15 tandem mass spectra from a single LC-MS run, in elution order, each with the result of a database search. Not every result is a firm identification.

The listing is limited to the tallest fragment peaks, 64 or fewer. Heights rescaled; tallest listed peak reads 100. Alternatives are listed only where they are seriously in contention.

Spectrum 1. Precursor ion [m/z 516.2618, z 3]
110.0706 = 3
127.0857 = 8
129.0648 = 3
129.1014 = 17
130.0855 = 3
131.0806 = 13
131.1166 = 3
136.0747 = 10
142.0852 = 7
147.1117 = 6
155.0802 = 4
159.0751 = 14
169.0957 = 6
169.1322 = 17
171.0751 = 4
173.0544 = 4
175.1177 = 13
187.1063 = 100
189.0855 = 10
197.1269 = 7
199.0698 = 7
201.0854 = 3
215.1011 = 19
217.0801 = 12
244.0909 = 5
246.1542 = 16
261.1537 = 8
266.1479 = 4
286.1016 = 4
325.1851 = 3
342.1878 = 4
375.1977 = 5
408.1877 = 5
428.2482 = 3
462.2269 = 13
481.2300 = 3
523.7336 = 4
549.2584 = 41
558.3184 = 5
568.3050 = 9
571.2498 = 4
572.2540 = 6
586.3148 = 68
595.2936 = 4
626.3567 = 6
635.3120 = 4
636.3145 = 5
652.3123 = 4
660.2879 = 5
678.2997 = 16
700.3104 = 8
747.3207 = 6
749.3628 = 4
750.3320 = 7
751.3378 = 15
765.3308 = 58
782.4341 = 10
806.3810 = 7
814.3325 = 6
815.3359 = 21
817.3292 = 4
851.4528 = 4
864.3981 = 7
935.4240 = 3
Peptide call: KAEVSAPVSESSEAR, secure, 99%
Error: +0.1 ppm | Order taken from the database: K1-V4, S5-A6
Assigned peaks: 175.1177: y1, 246.1542: y2, 342.1878: b7(2+), 375.1977: y3, 428.2482: b4, 462.2269: y4, 481.2300: y9(2+), 549.2584: y5, 558.3184: a6, 568.3050: b6-H2O, 586.3148: b6, 660.2879: y6-H2O, 678.2997: y6, 747.3207: y7-H2O, 765.3308: y7, 782.4341: b8, 851.4528: b9-H2O, 864.3981: y8
Another precursor seems to contribute: SAEPVQEGPGPEGHR, charge 3, m/z 516.25; its peaks: 159.0751: b2, 595.2936: y5, 652.3123: y6, 749.3628: y7, 806.3810: y8, 935.4240: y9

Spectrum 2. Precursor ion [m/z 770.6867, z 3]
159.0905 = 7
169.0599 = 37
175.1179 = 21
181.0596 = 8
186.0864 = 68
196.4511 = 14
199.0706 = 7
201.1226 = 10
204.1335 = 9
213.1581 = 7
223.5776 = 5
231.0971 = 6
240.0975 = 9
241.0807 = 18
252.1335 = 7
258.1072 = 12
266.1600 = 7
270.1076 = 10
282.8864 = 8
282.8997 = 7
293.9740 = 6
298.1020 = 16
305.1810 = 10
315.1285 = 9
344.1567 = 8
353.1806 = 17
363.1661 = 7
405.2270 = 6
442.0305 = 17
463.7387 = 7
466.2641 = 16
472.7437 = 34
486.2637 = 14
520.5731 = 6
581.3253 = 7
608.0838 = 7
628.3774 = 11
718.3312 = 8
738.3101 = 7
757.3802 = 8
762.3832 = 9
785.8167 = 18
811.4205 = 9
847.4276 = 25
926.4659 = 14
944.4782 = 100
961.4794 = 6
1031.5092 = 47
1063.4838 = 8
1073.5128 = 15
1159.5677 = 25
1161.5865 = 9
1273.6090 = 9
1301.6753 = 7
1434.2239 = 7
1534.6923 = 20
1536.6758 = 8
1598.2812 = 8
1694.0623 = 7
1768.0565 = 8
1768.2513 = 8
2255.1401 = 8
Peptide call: GQESAGFVTC[+57.0215]NGASPPTYTTHK, probable, 90%
Error: +0.0 ppm | Order taken from the database: G1-Q2, S4-V8, T9-C10, G12-A13, P16-Y18, T19-K22
Assigned peaks: 169.0599: b2-NH3, 186.0864: b2, 201.1226: internal-VT, 240.0975: internal-QE-H2O, 258.1072: internal-QE, 266.1600: y2-H2O, 298.1020: b3-NH3, 315.1285: b3, 353.1806: internal-ASPP, 363.1661: internal-SAGF, 463.7387: y8-H2O(2+), 472.7437: y8(2+), 486.2637: y4, 847.4276: y7, 926.4659: y8-H2O, 944.4782: y8, 1031.5092: y9, 1159.5677: y11, 1273.6090: y12, 1534.6923: y14

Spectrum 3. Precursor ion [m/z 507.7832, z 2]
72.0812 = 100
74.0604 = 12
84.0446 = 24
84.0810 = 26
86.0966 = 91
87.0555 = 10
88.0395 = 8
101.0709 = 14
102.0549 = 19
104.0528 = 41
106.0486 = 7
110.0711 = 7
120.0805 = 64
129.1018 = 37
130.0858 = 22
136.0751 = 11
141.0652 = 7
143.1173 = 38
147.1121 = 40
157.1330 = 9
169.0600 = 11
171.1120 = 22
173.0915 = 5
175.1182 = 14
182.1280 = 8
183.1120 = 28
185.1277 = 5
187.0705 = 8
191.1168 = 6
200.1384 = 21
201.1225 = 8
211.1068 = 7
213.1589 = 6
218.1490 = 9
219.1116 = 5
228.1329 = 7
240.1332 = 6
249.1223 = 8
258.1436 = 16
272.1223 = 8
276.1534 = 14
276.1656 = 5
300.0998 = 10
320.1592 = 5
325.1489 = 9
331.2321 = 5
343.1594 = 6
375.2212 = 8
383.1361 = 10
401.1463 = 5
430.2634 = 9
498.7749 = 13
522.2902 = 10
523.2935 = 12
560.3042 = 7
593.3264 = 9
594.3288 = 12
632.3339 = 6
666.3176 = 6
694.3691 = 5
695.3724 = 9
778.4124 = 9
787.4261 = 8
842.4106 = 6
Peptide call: QVNLNDLAK, secure, 99%
Error: +1.3 ppm | Order taken from the database: Q1-V2, N3-L4, N5-D6
Assigned peaks: 72.0812: imm(V), 84.0446: imm(Q-NH3), 84.0810: imm(K-NH3), 86.0966: imm(L/I), 87.0555: imm(N), 88.0395: imm(D), 101.0709: a1, 129.1018: y1-H2O, 130.0858: y1-NH3, 147.1121: y1, 200.1384: a2, 201.1225: y2-NH3, 211.1068: b2-NH3, 218.1490: y2, 228.1329: b2, 325.1489: b3-NH3, 331.2321: y3, 343.1594: internal-LND, 498.7749: precursor-H2O(2+), 560.3042: y5, 666.3176: b6-H2O, 787.4261: y7

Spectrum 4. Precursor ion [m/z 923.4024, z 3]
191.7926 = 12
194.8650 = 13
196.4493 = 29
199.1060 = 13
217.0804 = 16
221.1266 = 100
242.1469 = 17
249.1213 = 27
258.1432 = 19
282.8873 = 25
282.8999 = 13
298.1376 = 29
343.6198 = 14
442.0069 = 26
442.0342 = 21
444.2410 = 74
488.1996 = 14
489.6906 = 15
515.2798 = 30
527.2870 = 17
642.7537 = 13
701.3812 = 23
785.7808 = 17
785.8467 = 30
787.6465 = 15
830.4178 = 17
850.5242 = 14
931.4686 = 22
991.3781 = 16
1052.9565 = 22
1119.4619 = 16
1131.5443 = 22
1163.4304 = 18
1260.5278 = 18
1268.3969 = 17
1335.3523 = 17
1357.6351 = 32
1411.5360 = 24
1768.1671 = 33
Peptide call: TFSEEAGDDTDKDPEAETESVAPAEK, probable, 90%
Error: +0.8 ppm | Order taken from the database: T1-F2, S3-D13, P14-E15, A16-E17, S20-V21, P23-K26
Assigned peaks: 217.0804: internal-SE, 221.1266: a2, 249.1213: b2, 258.1432: y5(2+), 298.1376: internal-PEA, 444.2410: y4, 515.2798: y5, 701.3812: y7, 830.4178: y8, 931.4686: y9, 1131.5443: y11, 1260.5278: y24(2+), 1357.6351: y13, 1411.5360: b13

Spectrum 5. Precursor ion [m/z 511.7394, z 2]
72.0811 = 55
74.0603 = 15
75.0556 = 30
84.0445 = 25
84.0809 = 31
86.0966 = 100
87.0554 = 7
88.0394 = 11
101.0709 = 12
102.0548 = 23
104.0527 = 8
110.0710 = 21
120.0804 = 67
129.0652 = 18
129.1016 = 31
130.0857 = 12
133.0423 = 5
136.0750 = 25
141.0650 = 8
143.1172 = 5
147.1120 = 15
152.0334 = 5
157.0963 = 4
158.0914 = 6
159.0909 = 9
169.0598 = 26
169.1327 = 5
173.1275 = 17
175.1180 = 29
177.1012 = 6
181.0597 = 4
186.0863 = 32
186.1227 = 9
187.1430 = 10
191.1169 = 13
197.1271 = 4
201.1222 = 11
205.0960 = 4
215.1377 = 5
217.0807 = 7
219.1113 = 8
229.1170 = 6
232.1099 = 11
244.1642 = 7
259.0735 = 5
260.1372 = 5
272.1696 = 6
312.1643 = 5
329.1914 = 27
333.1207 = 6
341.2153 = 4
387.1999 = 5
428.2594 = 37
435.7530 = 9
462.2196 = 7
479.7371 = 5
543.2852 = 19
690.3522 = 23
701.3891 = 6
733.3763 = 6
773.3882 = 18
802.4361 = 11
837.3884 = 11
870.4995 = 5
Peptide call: GQM[+15.9949]FDVGPR, secure, 99%
Error: -0.8 ppm | Order taken from the database: G1-Q2
Assigned peaks: 72.0811: imm(V), 84.0445: imm(Q-NH3), 88.0394: imm(D), 101.0709: imm(Q), 104.0527: imm(M), 120.0804: imm(F), 158.0914: a2, 169.0598: b2-NH3, 175.1180: y1, 186.0863: b2, 272.1696: y2, 312.1643: y3-NH3, 329.1914: y3, 333.1207: b3, 428.2594: y4, 479.7371: precursor-CH4SO(2+), 543.2852: y5, 690.3522: y6, 773.3882: y7-CH4SO, 837.3884: y7

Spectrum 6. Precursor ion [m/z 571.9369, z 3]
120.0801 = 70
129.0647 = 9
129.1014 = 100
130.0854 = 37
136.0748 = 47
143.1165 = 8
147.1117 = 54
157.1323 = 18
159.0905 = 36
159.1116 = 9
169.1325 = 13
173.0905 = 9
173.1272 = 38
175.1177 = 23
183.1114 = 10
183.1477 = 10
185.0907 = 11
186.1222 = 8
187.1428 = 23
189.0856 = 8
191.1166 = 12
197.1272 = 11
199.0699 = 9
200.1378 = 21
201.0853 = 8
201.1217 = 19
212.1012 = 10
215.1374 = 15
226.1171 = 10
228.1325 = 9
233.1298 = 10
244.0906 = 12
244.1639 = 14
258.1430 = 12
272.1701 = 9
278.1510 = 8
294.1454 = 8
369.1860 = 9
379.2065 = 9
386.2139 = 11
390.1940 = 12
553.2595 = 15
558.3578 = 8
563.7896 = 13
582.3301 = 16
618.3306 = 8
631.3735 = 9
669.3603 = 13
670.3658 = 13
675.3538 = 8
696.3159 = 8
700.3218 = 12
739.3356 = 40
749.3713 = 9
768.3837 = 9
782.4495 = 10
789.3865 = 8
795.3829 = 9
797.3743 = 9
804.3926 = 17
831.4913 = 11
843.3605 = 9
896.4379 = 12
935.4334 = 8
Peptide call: LQHPQAEMIEQDM[+15.9949]K, uncertain, 55%; or LQHPQAEM[+15.9949]IEQDMK, outside chance, 30%
Assigned peaks for the first candidate: 129.1014: y1-H2O, 130.0854: y1-NH3, 147.1117: y1, 294.1454: y2, 379.2065: b3, 675.3538: b6, 804.3926: b7, 935.4334: b8

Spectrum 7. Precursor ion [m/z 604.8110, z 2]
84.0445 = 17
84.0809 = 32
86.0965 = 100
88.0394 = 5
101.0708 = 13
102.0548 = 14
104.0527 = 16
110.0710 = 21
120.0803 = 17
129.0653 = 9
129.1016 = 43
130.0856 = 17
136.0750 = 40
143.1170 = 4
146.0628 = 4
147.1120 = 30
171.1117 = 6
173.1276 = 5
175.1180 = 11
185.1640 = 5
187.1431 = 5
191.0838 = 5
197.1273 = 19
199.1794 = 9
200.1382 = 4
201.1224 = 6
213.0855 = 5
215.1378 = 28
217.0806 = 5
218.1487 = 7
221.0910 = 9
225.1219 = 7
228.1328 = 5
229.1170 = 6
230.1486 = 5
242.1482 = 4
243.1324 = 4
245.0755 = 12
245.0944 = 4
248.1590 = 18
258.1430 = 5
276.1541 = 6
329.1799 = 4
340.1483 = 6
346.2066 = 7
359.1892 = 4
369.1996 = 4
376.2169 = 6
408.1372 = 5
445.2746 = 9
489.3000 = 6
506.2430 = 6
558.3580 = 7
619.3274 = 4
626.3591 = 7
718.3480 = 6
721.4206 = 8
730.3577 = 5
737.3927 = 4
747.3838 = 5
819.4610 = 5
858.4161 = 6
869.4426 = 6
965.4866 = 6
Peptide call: YGLQQLTEEK, secure, 99%
Error: -0.8 ppm | Order taken from the database: Y1-G2, L3-Q4, T7-E8
Assigned peaks: 84.0445: imm(E-H2O), 84.0809: imm(K-NH3), 86.0965: imm(L/I), 101.0708: imm(Q), 102.0548: imm(E), 129.1016: y1-H2O, 130.0856: y1-NH3, 136.0750: imm(Y), 147.1120: y1, 221.0910: b2, 258.1430: y2-H2O, 276.1541: y2, 506.2430: y4, 619.3274: y5, 730.3577: y6-NH3, 747.3838: y6, 858.4161: y7-NH3

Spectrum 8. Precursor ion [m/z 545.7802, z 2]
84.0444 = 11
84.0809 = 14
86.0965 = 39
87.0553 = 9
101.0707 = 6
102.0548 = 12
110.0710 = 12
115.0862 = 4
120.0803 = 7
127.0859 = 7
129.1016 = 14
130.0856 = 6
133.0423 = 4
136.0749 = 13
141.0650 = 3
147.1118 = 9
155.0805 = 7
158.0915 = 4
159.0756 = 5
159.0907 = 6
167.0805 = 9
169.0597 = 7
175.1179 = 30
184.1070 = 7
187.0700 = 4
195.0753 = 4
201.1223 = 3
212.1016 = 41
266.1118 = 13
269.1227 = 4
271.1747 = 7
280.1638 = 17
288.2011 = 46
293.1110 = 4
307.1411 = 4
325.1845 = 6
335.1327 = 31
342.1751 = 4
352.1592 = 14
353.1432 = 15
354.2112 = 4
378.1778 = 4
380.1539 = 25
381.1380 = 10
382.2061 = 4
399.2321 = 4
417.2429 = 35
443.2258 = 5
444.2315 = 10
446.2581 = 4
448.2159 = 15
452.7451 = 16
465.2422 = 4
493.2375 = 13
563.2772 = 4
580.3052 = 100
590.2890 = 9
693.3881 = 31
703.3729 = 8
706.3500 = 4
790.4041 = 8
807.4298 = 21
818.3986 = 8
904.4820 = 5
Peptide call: EGPNIYELR, secure, 99%
Error: +0.3 ppm | Order taken from the database: E1-G2
Assigned peaks: 84.0444: imm(E-H2O), 86.0965: imm(L/I), 87.0553: imm(N), 102.0548: a1, 127.0859: internal-GP-CO, 136.0749: imm(Y), 155.0805: internal-GP, 158.0915: y1-NH3, 159.0756: a2, 169.0597: b2-H2O, 175.1179: y1, 184.1070: internal-PN-CO, 187.0700: b2, 212.1016: internal-PN, 266.1118: b3-H2O, 269.1227: internal-GPN, 271.1747: y2-NH3, 288.2011: y2, 293.1110: internal-YE, 325.1845: internal-PNI, 380.1539: b4-H2O, 381.1380: b4-NH3, 382.2061: internal-GPNI, 399.2321: y3-H2O, 417.2429: y3, 444.2315: y7-NH3(2+), 452.7451: y7(2+), 493.2375: b5-H2O, 563.2772: y4-NH3, 580.3052: y4, 693.3881: y5, 790.4041: y6-NH3, 807.4298: y6, 904.4820: y7

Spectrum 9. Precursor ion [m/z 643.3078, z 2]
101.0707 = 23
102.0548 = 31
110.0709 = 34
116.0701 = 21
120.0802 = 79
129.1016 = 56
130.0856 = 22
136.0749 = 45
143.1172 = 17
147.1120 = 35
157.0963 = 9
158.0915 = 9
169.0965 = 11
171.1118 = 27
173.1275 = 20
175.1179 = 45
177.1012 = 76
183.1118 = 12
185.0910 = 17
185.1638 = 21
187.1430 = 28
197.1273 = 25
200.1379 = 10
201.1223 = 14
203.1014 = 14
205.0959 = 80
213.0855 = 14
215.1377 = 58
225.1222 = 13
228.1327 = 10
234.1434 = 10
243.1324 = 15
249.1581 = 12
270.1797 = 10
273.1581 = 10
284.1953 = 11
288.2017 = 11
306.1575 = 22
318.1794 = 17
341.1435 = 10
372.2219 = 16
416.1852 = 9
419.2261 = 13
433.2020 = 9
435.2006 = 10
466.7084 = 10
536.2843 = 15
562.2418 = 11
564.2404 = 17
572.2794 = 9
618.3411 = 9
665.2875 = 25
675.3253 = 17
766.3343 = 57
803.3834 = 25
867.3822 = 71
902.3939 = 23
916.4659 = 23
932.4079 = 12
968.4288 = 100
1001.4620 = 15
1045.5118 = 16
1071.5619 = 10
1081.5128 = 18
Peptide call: GFLTTTTEEMR, secure, 99%
Error: -0.7 ppm | Order taken from the database: G1-F2
Assigned peaks: 102.0548: imm(E), 120.0802: imm(F), 158.0915: y1-NH3, 175.1179: y1, 177.1012: a2, 185.0910: internal-TT-H2O, 187.1430: internal-LT-CO, 197.1273: internal-LT-H2O, 203.1014: internal-TT, 205.0959: b2, 215.1377: internal-LT, 306.1575: y2, 318.1794: b3, 419.2261: b4, 435.2006: y3, 564.2404: y4, 665.2875: y5, 766.3343: y6, 867.3822: y7, 968.4288: y8, 1081.5128: y9

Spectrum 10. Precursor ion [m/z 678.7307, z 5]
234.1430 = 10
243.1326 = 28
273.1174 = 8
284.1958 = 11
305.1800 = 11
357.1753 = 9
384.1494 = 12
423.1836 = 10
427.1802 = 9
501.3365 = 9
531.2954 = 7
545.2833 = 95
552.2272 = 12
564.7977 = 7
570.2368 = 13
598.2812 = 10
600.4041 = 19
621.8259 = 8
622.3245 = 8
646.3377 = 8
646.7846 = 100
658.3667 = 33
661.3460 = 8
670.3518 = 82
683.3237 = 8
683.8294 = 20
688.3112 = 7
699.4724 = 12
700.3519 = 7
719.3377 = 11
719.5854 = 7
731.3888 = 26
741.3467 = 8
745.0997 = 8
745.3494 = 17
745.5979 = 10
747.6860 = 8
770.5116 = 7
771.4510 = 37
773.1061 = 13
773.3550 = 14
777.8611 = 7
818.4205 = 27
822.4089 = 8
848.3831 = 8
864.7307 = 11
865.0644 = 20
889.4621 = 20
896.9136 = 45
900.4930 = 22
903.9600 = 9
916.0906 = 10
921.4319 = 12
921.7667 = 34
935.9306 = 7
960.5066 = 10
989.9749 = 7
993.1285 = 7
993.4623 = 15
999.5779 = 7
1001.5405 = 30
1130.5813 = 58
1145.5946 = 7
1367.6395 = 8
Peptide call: GLLESQGLSEHFNGKPAEEPENHASPLSEASK, probable, 90%
Error: -0.0 ppm | Order taken from the database: G1-L3, S5-Q6, G7-L8, S9-K15, A17-E19, P20-H23, P26-E29, S31-K32
Assigned peaks: 234.1430: y2, 284.1958: b3, 305.1800: y3, 598.2812: y17(3+), 683.8294: y13(2+), 731.3888: y7, 818.4205: y8, 848.3831: y16(2+), 864.7307: y24(3+), 865.0644: y24(3+) isotope, 889.4621: y9, 896.9136: y17(2+), 921.4319: y26(3+), 921.7667: y26(3+) isotope, 993.1285: y28(3+), 993.4623: y28(3+) isotope
Another precursor seems to contribute: QVETELLPC[+57.0215]LR, charge 2, m/z 679.36; its peaks: 357.1753: b3, 545.2833: y4, 658.3667: y5, 700.3519: b6, 771.4510: y6, 900.4930: y7, 1001.5405: y8, 1130.5813: y9

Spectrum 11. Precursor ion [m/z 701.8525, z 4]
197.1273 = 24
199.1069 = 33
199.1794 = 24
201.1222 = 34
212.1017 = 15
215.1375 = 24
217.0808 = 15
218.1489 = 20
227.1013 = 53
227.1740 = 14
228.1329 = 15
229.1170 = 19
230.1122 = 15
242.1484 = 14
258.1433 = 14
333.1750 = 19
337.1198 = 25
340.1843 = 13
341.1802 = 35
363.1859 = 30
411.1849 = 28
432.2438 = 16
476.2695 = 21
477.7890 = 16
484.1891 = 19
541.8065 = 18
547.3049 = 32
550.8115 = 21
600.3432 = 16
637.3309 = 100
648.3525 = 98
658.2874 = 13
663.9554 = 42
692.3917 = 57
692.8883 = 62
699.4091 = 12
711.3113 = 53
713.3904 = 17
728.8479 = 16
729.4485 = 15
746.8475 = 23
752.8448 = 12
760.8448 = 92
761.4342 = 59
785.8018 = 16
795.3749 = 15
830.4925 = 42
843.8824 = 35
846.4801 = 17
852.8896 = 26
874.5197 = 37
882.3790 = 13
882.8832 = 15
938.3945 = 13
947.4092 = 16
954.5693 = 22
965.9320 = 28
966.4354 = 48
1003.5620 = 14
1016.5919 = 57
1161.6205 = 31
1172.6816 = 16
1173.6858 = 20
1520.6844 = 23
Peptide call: VEQM[+15.9949]HQQQSHTAVPSPELLTALSEK, probable, 90%
Error: -0.1 ppm | Order taken from the database: V1-E2, Q3-A12, P14-S15, S23-K25
Assigned peaks: 201.1222: a2, 229.1170: b2, 258.1433: y2-H2O, 340.1843: internal-PEL, 363.1859: y3, 411.1849: internal-PSPE, 476.2695: y4, 541.8065: y10-H2O(2+), 547.3049: y5, 550.8115: y10(2+), 648.3525: y6, 692.3917: y13(2+), 692.8883: y13(2+) isotope, 711.3113: b12(2+), 760.8448: b13(2+), 761.4342: y7, 843.8824: b15-H2O(2+), 852.8896: b15(2+), 874.5197: y8, 965.9320: b17(2+), 966.4354: b17(2+) isotope, 1003.5620: y9, 1520.6844: b13

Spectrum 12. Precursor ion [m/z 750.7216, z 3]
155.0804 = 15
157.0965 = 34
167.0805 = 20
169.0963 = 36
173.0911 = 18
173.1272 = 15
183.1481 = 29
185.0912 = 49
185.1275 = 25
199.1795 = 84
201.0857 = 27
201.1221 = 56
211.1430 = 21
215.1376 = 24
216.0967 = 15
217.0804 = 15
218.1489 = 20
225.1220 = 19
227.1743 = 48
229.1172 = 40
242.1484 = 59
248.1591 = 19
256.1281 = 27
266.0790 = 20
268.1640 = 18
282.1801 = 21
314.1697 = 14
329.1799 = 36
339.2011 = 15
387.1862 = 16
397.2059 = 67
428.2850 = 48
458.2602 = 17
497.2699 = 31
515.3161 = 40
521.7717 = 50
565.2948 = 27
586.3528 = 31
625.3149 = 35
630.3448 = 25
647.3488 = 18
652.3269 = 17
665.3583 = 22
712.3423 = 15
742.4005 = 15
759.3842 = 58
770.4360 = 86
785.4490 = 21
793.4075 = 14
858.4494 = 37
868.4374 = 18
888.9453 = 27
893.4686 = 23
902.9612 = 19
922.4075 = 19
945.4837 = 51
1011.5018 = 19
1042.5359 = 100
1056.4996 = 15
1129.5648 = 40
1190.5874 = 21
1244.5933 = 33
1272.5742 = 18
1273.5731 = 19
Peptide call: IQSPAPALDLDSPSVEDSPLAK, secure, 99%
Error: +0.1 ppm | Order taken from the database: I1-Q2, P4-A5, P6-A7, L8-D9, P19-L20, A21-K22
Assigned peaks: 157.0965: internal-SP-CO, 167.0805: internal-SP-H2O, 169.0963: internal-PA, 183.1481: internal-PL-CO, 185.0912: internal-SP, 185.1275: internal-AL, 201.1221: y2-NH3, 211.1430: internal-PL, 216.0967: internal-QS, 218.1489: y2, 225.1220: b2-NH3, 229.1172: internal-LD, 242.1484: b2, 256.1281: internal-SPA, 282.1801: internal-PAL, 329.1799: b3, 397.2059: internal-PALD, 428.2850: y4, 497.2699: b5, 515.3161: y5, 521.7717: y10(2+), 565.2948: internal-PAPALD, 625.3149: internal-PALDLD, 630.3448: y6, 647.3488: b7-H2O, 665.3583: b7, 759.3842: y7, 858.4494: y8, 868.4374: y17-H2O(2+), 893.4686: b9, 945.4837: y9, 1042.5359: y10, 1129.5648: y11, 1244.5933: y12

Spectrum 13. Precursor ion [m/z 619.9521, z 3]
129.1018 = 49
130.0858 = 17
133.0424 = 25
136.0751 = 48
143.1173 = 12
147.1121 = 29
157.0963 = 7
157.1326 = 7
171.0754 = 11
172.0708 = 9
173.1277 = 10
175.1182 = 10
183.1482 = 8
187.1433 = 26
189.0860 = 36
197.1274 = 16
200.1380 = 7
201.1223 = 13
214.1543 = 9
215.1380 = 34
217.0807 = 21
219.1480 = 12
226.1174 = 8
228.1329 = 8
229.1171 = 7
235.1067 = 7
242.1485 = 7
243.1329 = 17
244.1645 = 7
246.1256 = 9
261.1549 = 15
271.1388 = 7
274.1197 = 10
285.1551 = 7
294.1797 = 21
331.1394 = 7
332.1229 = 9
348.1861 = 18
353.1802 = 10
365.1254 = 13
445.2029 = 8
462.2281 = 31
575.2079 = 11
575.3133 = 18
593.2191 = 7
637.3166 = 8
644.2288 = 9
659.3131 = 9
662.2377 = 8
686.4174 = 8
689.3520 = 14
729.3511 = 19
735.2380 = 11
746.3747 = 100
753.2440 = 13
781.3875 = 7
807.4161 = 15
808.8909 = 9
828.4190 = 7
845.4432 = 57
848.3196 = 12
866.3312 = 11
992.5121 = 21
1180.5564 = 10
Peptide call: SEGDGFC[+57.0215]LFVGNLNSNK, secure, 99%
Error: -1.0 ppm | Order taken from the database: S1-E2, G3-F6
Assigned peaks: 129.1018: y1-H2O, 130.0858: y1-NH3, 133.0424: imm(C(cam)), 147.1121: y1, 157.0963: internal-VG, 172.0708: internal-GN, 189.0860: a2, 200.1380: internal-NL-CO, 217.0807: b2, 228.1329: internal-NL, 246.1256: internal-C[+57.0215]L-CO, 261.1549: y2, 271.1388: internal-VGN, 274.1197: internal-C[+57.0215]L, 285.1551: internal-GNL, 348.1861: y3, 365.1254: internal-GFC[+57.0215], 445.2029: y4-NH3, 462.2281: y4, 575.2079: b6-H2O, 575.3133: y5, 593.2191: b6, 689.3520: y6, 729.3511: y7-NH3, 735.2380: b7-H2O, 746.3747: y7, 753.2440: b7, 828.4190: y8-NH3, 845.4432: y8, 848.3196: b8-H2O, 866.3312: b8, 992.5121: y9

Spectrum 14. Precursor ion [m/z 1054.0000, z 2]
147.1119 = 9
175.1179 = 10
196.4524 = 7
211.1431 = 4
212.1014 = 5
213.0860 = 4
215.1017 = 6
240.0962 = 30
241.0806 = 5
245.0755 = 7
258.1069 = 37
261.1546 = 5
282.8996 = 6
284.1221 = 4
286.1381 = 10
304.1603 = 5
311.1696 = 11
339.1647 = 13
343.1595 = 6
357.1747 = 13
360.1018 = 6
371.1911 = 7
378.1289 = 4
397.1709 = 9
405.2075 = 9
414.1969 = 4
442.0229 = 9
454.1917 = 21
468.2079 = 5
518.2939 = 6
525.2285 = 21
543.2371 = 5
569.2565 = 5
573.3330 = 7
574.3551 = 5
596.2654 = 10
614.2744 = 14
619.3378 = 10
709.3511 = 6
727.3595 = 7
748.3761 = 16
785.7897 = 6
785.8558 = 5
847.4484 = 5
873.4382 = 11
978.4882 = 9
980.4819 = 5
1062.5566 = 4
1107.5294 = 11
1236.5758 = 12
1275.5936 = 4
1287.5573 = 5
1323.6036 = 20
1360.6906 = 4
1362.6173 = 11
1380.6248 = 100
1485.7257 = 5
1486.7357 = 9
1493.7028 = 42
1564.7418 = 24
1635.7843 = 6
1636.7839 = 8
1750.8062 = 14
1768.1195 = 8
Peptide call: EQVDAALGSEEMVETLTER, secure, 99%
Error: +3.2 ppm | Order taken from the database: E1-Q2
Assigned peaks: 175.1179: y1, 215.1017: internal-VD, 240.0962: b2-H2O, 241.0806: b2-NH3, 258.1069: b2, 286.1381: internal-VDA, 304.1603: y2, 339.1647: b3-H2O, 343.1595: internal-QVD, 357.1747: b3, 371.1911: internal-DAAL, 405.2075: y3, 414.1969: internal-QVDA, 454.1917: b4-H2O, 518.2939: y4, 525.2285: b5-H2O, 543.2371: b5, 596.2654: b6-H2O, 614.2744: b6, 619.3378: y5, 709.3511: b7-H2O, 727.3595: b7, 748.3761: y6, 847.4484: y7, 978.4882: y8, 1107.5294: y9, 1236.5758: y10, 1323.6036: y11, 1362.6173: y12-H2O, 1380.6248: y12, 1493.7028: y13, 1564.7418: y14, 1635.7843: y15, 1636.7839: y15 isotope, 1750.8062: y16

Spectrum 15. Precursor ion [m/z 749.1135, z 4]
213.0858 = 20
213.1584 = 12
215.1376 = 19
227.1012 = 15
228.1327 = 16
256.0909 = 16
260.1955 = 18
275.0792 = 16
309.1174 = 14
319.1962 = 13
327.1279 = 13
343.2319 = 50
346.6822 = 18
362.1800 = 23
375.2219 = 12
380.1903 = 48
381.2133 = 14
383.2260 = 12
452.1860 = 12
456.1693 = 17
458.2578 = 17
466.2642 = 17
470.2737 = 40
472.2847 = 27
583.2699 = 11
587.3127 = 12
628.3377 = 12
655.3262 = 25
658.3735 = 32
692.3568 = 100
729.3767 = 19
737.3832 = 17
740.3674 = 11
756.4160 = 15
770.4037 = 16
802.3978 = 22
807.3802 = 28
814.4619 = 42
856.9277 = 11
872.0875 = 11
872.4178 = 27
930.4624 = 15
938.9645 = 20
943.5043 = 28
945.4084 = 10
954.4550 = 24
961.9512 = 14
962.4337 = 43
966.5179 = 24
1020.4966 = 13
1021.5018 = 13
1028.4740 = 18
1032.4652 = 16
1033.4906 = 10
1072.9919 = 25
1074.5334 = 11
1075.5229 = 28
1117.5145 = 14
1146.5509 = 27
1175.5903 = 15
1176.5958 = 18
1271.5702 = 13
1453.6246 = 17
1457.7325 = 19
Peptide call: ELHPPFKPAAGRPDDTFYFDPEFTAK, probable, 90%
Error: -4.9 ppm | Order taken from the database: E1-H3, P4-K7, P8-F17, P21-E22, T24-K26
Assigned peaks: 215.1376: a2, 319.1962: y3, 346.6822: y6(2+), 362.1800: b3-H2O, 380.1903: b3, 466.2642: y4, 470.2737: internal-PPFK, 692.3568: y6, 807.3802: y7, 872.0875: y23(3+), 872.4178: y23(3+) isotope, 938.9645: b17(2+), 954.4550: y8, 1020.4966: b18(2+), 1072.9919: y19(2+), 1117.5145: y9
Another precursor seems to contribute: GTDVNIAVPTVTMEGVSIDPVK, charge 3, m/z 748.07; its peaks: 343.2319: y3, 458.2578: y4, 658.3735: y6, 770.4037: b8, 814.4619: y8, 943.5043: y9, 1175.5903: y11

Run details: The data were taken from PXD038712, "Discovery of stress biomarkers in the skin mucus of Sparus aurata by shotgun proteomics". This sample is of Sparus aurata origin. Sample conditions: material: skin mucus; treatment: repeated net-handling. Proteolysis: trypsin. Source instrument: Q Exactive.